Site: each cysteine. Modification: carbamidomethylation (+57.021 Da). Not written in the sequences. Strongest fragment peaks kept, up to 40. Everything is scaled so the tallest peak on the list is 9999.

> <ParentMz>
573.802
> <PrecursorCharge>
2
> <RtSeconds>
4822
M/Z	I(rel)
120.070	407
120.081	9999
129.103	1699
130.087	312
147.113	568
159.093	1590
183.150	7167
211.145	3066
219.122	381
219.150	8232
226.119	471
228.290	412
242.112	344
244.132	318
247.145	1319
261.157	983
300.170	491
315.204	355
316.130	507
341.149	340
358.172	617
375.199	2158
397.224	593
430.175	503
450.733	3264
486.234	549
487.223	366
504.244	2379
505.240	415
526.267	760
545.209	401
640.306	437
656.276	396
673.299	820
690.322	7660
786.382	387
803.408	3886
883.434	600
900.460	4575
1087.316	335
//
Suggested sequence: FVPLWENNK, 99%
Mods: none
Calculated mass: 1145.5869 Da
Intensity explained: 93%
Bond coverage: 7 of 8
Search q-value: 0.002
Measured neutral mass: 1145.589 Da
Order not shown by the fragments: F1-V2
Peak identities:
y1+: 147.113
y2+: 261.157
y3+: 375.199
y4+: 504.244
y5+: 690.322
y6+: 803.408
y7+: 900.460
y7++: 450.733
b2+: 247.145
y1-H2O+: 129.103
y1-NH3+: 130.087
y2-NH3+: 244.132
y3-NH3+: 358.172
y4-H2O+: 486.234
y5-NH3+: 673.299
y6-NH3+: 786.382
y7-NH3+: 883.434
a2+: 219.150
PL-CO internal: 183.150
PL internal: 211.145
LW internal: 300.170
WE internal: 316.130
PLW internal: 397.224
WEN internal: 430.175
PLWE internal: 526.267
PLWEN internal: 640.306
imm. F: 120.081
imm. W: 159.093

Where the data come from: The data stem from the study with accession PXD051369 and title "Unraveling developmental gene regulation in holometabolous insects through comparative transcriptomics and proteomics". Species: Bombyx mori. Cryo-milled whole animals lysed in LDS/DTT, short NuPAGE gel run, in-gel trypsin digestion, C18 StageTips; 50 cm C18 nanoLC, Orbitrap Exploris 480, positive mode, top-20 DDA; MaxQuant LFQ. The sample: material: whole animal; time: pupa, day 3 post-pupation; stage: pupa. Digestion enzyme: trypsin. These are HCD spectra acquired on Orbitrap Exploris 480.